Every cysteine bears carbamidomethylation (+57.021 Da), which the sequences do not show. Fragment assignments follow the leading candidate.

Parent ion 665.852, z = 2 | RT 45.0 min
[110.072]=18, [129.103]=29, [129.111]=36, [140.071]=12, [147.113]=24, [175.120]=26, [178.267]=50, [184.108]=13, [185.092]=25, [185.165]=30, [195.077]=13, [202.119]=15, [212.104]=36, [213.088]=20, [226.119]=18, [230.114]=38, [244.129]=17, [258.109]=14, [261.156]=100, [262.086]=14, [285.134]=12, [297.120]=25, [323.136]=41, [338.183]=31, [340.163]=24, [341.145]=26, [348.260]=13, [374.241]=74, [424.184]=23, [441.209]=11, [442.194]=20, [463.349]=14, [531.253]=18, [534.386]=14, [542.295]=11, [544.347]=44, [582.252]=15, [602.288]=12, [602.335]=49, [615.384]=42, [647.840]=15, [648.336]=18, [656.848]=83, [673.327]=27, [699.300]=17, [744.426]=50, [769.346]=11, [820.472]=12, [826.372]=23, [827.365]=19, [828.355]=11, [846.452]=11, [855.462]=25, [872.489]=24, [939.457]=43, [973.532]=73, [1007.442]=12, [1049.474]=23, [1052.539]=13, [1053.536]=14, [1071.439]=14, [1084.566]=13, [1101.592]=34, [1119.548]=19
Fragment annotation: {"261.156": "y2", "656.848": "parent-H2O^2", "374.241": "y3", "973.532": "y9", "744.426": "y7", "544.347": "y5", "939.457": "b9-H2O", "615.384": "y6", "230.114": "b2", "212.104": "b2-H2O", "1101.592": "y10", "129.103": "y1-H2O", "341.145": "b3-NH3", "855.462": "y8-NH3", "147.113": "y1", "872.489": "y8", "340.163": "b3-H2O", "826.372": "b8-H2O", "442.194": "b4-NH3", "213.088": "b2-NH3", "699.300": "b6-NH3", "244.129": "y2-NH3", "202.119": "a2", "258.109": "internal-QE", "1053.536": "b10-H2O+i", "1052.539": "b10-H2O", "1084.566": "y10-NH3", "542.295": "y10-H2O^2", "441.209": "b4-H2O", "769.346": "b7-H2O"}
Putative peptide: QTQTQEAGIINK
Certainty: confident, 99%
Chemical formula: C55H95N17O21; Calculated mass: 1329.6888 Da; Share of listed intensity explained: 58%; Observed mass: 1329.689 Da; Order not fixed by the main ion series: Q1-T2, G8-I9

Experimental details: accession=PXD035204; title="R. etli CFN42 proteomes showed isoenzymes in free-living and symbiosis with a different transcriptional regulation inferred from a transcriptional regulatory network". The sample analysed here came from Rhizobium etli CFN 42. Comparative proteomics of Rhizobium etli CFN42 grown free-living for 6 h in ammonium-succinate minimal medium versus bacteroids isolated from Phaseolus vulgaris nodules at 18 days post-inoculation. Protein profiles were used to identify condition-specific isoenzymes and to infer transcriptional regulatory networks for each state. Recorded for this sample: strain: CFN42; material: free-living cells; setting: free-living culture; time: 6 h growth; medium: minimal medium with ammonium chloride and succinate. Protein digestion was performed with trypsin. Spectra were recorded on LTQ using HCD fragmentation.